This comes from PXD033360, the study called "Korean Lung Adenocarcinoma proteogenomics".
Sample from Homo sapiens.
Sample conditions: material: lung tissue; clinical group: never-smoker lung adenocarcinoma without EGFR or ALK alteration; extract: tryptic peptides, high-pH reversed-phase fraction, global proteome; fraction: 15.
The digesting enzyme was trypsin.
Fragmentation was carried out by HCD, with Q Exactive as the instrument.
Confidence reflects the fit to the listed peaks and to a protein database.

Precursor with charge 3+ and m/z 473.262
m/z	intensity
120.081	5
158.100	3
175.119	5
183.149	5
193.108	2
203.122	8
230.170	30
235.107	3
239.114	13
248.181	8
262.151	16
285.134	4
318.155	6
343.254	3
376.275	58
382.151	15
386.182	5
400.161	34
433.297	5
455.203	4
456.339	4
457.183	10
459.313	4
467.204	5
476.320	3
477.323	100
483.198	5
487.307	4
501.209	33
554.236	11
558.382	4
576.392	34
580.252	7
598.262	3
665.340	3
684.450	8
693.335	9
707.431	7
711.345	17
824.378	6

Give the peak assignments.
477.32	y2
376.28	y1
400.16	b3
576.39	y3
501.21	b4
230.17	whole tag
711.35	b6
382.15	b3-H2O
239.11	internal HT
693.34	b6-H2O
707.43	y4
580.25	b5-H2O
824.38	b7-H2O
483.20	b4-H2O
120.08	imm F
386.18	internal FHT
285.13	internal FH
558.38	y3-H2O
459.31	y2-H2O
235.11	a2
598.26	b5

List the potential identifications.
DFHTPIMVTK[TMT6plex] (prob. 0.99)

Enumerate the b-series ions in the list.
b3, b4, b5 and b6.

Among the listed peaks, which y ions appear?
y1, y2, y3 and y4.